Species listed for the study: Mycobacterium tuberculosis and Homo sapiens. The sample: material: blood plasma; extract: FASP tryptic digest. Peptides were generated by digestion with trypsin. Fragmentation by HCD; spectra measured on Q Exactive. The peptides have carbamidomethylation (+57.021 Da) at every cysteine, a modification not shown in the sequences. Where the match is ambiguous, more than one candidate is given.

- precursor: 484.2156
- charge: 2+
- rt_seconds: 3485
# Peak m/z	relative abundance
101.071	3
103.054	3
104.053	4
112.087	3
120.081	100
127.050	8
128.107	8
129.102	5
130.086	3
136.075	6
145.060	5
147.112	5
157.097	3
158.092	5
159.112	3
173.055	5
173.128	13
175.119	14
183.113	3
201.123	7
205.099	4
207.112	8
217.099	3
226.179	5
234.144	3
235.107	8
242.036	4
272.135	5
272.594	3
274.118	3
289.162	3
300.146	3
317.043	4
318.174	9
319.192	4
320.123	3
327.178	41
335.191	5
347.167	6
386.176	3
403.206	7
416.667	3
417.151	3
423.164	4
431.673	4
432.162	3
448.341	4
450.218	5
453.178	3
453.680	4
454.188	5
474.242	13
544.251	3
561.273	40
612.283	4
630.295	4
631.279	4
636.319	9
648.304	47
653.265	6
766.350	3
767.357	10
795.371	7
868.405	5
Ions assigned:
112.09: Imm-R-NH3
120.08: Imm-F
145.06: a2
158.09: y1-NH3
173.06: b2
175.12: y1
207.11: int. FS-CO
217.10: int. FS-H2O
235.11: int. FS
272.14: y2-NH3
289.16: y2
320.12: b3
386.18: y3-NH3
403.21: y3
474.24: y4
544.25: y5-NH3
561.27: y5
630.30: y6-H2O
631.28: y6-NH3
648.30: y6
795.37: y7
Suggested sequence: GDFSSANNR
Conf.: 99%
Next best: -
Modifications: none; Chemical formula: C38H58N14O16; Theoretical neutral mass: 966.4155 Da; Intensity explained: 54%; Organism: Homo sapiens; Order not shown by the fragments: G1-D2